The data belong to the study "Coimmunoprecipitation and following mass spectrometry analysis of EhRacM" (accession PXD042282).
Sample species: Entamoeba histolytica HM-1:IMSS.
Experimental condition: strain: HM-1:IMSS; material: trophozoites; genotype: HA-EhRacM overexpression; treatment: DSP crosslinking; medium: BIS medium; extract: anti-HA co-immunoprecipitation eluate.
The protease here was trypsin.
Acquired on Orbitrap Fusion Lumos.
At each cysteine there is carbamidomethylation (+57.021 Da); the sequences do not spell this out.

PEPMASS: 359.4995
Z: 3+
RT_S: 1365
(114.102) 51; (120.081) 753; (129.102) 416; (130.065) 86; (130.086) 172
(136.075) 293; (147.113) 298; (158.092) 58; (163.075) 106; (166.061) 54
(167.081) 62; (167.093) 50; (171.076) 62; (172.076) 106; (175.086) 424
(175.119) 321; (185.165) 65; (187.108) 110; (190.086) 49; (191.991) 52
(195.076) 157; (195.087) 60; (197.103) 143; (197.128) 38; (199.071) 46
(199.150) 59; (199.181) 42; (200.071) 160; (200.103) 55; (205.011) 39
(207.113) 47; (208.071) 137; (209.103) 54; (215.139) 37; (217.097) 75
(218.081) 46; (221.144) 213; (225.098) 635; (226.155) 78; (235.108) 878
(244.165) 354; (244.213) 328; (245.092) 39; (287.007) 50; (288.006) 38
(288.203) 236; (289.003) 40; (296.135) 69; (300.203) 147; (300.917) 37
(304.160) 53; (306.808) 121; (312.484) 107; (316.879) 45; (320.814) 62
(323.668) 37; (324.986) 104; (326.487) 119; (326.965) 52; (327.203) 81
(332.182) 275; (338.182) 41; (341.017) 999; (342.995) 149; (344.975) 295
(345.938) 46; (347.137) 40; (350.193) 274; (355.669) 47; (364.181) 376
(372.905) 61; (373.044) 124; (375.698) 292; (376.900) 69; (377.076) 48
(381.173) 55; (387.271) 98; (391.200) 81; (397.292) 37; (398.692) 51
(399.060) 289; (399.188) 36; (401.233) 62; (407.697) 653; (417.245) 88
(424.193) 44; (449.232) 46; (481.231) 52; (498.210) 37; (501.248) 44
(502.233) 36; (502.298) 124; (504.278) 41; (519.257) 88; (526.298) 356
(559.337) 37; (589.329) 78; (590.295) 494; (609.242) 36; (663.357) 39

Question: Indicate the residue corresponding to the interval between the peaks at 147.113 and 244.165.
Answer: gap=97.052; residue=proline (P); residue mass=97.053

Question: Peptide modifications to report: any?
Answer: Yes. The peptide carries the following: oxidation on M7.

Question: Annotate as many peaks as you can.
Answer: 120.081 [Imm-F] | 129.102 [y1-H2O] | 130.086 [y1-NH3] | 147.113 [y1] | 226.155 [y2-H2O] | 235.108 [a2] | 244.165 [y2] | 245.092 [b2-H2O] | 296.135 [internal-SHA] | 327.203 [y3-CH4SO] | 332.182 [y6-CH4SO 2+] | 347.137 [internal-AQM[Oxidation]] | 355.669 [y6-NH3 2+] | 364.181 [y6 2+] | 375.698 [y7-CH4SO 2+] | 391.200 [y3] | 398.692 [y7-H2O 2+] | 399.188 [y7-NH3 2+] | 407.697 [y7 2+] | 424.193 [internal-SHAQ] | 449.232 [y8-CH4SO 2+] | 481.231 [y8 2+] | 501.248 [y4-H2O] | 502.233 [y4-NH3] | 519.257 [y4] | 526.298 [y5-CH4SO] | 590.295 [y5] | 663.357 [y6-CH4SO]

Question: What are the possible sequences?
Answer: DFSHAQM[Oxidation]PK
Match probability: 99%